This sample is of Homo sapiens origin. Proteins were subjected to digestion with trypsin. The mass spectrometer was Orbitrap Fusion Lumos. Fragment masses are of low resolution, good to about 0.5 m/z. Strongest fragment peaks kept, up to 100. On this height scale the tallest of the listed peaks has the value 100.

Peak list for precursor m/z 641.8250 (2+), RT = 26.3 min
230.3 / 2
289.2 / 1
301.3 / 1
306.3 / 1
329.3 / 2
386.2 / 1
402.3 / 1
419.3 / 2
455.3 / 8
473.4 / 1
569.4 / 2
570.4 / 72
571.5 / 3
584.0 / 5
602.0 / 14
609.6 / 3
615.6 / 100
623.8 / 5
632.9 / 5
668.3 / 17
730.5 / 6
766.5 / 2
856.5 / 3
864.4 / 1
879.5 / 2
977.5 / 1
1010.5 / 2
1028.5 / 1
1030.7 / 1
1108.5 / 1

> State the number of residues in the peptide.
It contains 9 residues.

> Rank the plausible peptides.
(+229.16)-VGS(+79.97)DPVLMR
Probability correct: 0.99

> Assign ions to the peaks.
mz,ion
306.3,y2
419.3,y3
615.6,y5
730.5,y6
329.3,b1
668.3,b4
977.5,b7
856.5,y8-H3PO4
455.3,b3-H3PO4
570.4,b4-H3PO4
766.5,b6-H3PO4
1010.5,b8-H3PO4
301.3,a1
632.9,parent-H2O^2
571.5,b4-H3PO4 13C